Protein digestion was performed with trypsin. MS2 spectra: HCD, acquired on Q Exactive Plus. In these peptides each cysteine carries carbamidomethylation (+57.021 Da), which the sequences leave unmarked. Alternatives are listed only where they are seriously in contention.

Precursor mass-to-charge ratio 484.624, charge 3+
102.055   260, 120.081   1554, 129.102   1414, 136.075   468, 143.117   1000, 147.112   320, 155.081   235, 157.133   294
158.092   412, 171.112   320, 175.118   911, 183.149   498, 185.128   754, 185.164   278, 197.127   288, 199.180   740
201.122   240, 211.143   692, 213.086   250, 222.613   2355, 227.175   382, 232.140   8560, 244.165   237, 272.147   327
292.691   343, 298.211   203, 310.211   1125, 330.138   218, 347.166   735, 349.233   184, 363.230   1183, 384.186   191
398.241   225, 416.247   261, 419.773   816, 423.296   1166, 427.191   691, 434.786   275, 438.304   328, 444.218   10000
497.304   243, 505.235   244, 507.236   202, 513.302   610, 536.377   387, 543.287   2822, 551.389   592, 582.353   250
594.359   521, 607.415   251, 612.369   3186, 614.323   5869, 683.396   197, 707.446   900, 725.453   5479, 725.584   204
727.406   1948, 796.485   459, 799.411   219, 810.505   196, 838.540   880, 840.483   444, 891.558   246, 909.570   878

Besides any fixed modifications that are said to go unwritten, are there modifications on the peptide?
Negative.

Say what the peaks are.
444.218 y4, 232.140 y2, 614.323 y6, 725.453 b7, 612.369 b6, 543.287 y5, 222.613 y4++, 727.406 y7, 363.230 b7++, 423.296 internal-PIVL, 310.211 internal-PIV, 143.117 internal-AV-CO, 175.118 y1, 707.446 b7-H2O, 838.540 b8, 909.570 b9, 419.773 b8++, 185.128 internal-IA, 199.180 internal-LI-CO, 347.166 y3, 211.143 internal-PI, 427.191 y4-NH3, 513.302 b5, 594.359 b6-H2O, 183.149 internal-PI-CO, 840.483 y8, 158.092 y1-NH3, 536.377 internal-PIVLI, 227.175 internal-LI, 438.304 internal-KPIV, 272.147 y5++, 171.112 internal-AV, 157.133 internal-IA-CO, 197.127 internal-VP, 607.415 internal-PIVLIA, 213.086 internal-PD, 891.558 b9-H2O, 330.138 y3-NH3, 298.211 internal-LIA

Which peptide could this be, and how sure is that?
SSKPIVLIAVPDGR
Confidence in the match: confident